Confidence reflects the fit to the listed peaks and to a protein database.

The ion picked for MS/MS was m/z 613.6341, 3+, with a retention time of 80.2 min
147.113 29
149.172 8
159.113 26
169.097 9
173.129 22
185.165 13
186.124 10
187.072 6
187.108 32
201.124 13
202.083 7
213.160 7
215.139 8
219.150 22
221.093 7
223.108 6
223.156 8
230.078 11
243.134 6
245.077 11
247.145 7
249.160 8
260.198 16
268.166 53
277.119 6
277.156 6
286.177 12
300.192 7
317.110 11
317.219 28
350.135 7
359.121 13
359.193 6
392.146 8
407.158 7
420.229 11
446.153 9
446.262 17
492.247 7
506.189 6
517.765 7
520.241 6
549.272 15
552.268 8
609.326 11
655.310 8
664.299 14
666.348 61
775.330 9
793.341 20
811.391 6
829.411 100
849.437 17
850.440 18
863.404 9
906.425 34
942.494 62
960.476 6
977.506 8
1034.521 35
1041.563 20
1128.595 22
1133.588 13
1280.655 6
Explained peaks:
y(1) 147.11
y(2) 260.20
y(3) 420.23
y(4) 549.27
y(5) 664.30
y(6) 793.34
y(7) 906.43
y(8) 1034.52
y(8)^2+ 517.77
y(9) 1133.59
y(10) 1280.66
y(14)^2+ 863.40
b(2) 201.12
y(6)-H2O 775.33
a(2) 173.13
int SND 317.11
int NDE 359.12
int DEF 392.15
int SNDE 446.15
int NDEF 506.19
Assignment: LSNDEFVKLEDEC[+57.0215]IK
P(correct): 0.99
Mods: carbamidomethylation on C13 | Elemental formula: C79H127N19O29S | Precursor error: +2.0 ppm | Share of listed intensity explained: 29% | Protein match: Adenosylmethionine-8-amino-7-oxononanoate aminotransferase (bioA, D5RA44)
Likely co-fragmented peptide: VSVLYGYEGLK, 2+, precursor 614.33. Ions: b(2) 187.11, b(3) 286.18, y(3) 317.22, y(4) 446.26, y(5) 609.33, y(6) 666.35, y(7) 829.41, y(8) 942.49, y(9) 1041.56, y(10) 1128.60

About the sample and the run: The biological source of the sample is Fusobacterium nucleatum subsp. nucleatum ATCC 23726. Experimental condition: strain: ATCC 23726; material: cells; genome: NZ_CP028109.1. Proteins were subjected to digestion with trypsin. Measured on Orbitrap Fusion (HCD).